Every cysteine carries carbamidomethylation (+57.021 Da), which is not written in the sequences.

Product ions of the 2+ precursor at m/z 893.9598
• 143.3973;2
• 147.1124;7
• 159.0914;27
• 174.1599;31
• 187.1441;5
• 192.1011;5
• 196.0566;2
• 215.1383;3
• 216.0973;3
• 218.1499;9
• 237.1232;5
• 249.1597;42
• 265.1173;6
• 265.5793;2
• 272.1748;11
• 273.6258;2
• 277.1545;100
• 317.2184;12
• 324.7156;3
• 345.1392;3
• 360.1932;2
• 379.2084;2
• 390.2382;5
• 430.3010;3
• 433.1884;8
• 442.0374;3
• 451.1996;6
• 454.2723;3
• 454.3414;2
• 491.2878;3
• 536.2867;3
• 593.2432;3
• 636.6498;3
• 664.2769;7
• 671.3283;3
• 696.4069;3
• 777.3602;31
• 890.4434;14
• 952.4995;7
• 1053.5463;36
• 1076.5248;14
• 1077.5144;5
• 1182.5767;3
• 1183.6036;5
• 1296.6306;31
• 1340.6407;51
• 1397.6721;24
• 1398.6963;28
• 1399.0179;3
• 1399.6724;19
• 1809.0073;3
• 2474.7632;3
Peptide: LYITNETETEYIVAK (very strong)
Chemical formula: C81H127N17O28
Matched intensity: 47%
Bonds covered: 9 of 14
Protein: 26S proteasome non-ATPase regulatory subunit 3 (rpn-3, Q04908)
Organism: Caenorhabditis elegans
Precursor neutral mass: 1785.905 Da
Explained peaks:
• 143.3973;2 [unassigned]
• 147.1124;7 [y1+]
• 159.0914;27 [unassigned]
• 174.1599;31 [unassigned]
• 187.1441;5 [int(IT-CO)]
• 192.1011;5 [unassigned]
• 196.0566;2 [unassigned]
• 215.1383;3 [int(IT)]
• 216.0973;3 [int(TN)]
• 218.1499;9 [y2+]
• 237.1232;5 [unassigned]
• 249.1597;42 [a2+]
• 265.1173;6 [unassigned]
• 265.5793;2 [unassigned]
• 272.1748;11 [unassigned]
• 273.6258;2 [unassigned]
• 277.1545;100 [b2+]
• 317.2184;12 [y3+]
• 324.7156;3 [unassigned]
• 345.1392;3 [int(TNE)]
• 360.1932;2 [unassigned]
• 379.2084;2 [unassigned]
• 390.2382;5 [b3+]
• 430.3010;3 [y4+]
• 433.1884;8 [unassigned]
• 442.0374;3 [unassigned]
• 451.1996;6 [unassigned]
• 454.2723;3 [unassigned]
• 454.3414;2 [unassigned]
• 491.2878;3 [b4+]
• 536.2867;3 [unassigned]
• 593.2432;3 [unassigned]
• 636.6498;3 [unassigned]
• 664.2769;7 [unassigned]
• 671.3283;3 [unassigned]
• 696.4069;3 [unassigned]
• 777.3602;31 [unassigned]
• 890.4434;14 [unassigned]
• 952.4995;7 [y8+]
• 1053.5463;36 [y9+]
• 1076.5248;14 [unassigned]
• 1077.5144;5 [unassigned]
• 1182.5767;3 [unassigned]
• 1183.6036;5 [unassigned]
• 1296.6306;31 [y11+]
• 1340.6407;51 [unassigned]
• 1397.6721;24 [y12+]
• 1398.6963;28 [unassigned]
• 1399.0179;3 [unassigned]
• 1399.6724;19 [unassigned]
• 1809.0073;3 [unassigned]
• 2474.7632;3 [unassigned]

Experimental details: The sample was taken from Caenorhabditis elegans. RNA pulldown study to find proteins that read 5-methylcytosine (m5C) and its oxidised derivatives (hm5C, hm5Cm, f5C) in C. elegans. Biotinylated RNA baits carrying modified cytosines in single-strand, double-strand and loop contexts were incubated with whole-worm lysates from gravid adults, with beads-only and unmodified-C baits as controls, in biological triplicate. Sample conditions: material: whole worm lysate, RNA bait pulldown; time: gravid adult; medium: NGM plates with E. coli HB101. The digest was prepared with trypsin. The spectra were recorded on Q Exactive. Fragment peaks have been charge-reduced to 1+ wherever their charge could be determined.